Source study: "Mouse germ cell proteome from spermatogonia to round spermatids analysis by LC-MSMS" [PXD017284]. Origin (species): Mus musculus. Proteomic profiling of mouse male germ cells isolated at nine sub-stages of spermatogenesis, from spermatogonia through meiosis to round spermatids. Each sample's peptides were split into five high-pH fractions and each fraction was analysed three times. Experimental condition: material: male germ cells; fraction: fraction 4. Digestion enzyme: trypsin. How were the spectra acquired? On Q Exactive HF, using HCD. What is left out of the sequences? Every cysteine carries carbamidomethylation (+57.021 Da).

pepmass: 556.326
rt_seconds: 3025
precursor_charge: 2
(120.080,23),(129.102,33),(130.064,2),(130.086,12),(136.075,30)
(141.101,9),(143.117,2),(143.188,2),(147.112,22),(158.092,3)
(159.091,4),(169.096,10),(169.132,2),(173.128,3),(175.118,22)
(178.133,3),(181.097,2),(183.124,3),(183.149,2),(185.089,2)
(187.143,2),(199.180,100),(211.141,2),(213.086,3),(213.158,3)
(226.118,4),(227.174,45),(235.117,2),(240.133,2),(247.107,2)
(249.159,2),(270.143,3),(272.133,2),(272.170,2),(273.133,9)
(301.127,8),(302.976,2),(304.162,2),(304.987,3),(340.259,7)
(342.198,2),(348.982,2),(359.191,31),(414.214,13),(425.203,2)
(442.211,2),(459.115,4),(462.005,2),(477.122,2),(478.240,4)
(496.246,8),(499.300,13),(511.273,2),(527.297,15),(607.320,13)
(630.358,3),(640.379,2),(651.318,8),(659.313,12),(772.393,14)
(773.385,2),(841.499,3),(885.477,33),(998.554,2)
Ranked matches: {"LILLYHPDK": "confident, 99%"}
Calculated monoisotopic mass: 1110.6437 Da
Explained intensity: 68%
Cleavages seen: 7 of 8
Measured neutral mass: 1110.637 Da
Matched peaks: 147.112 y1, 359.191 y3, 496.246 y4, 659.313 y5, 772.393 y6, 885.477 y7, 998.554 y8, 227.174 b2, 340.259 b3, 129.102 y1-18, 130.086 y1-17, 478.240 y4-18, 199.180 a2, 185.089 int PD-28, 213.086 int PD, 235.117 int HP, 273.133 int YH-28, 301.127 int YH, 414.214 int LYH, 527.297 int LLYH, 136.075 imm Y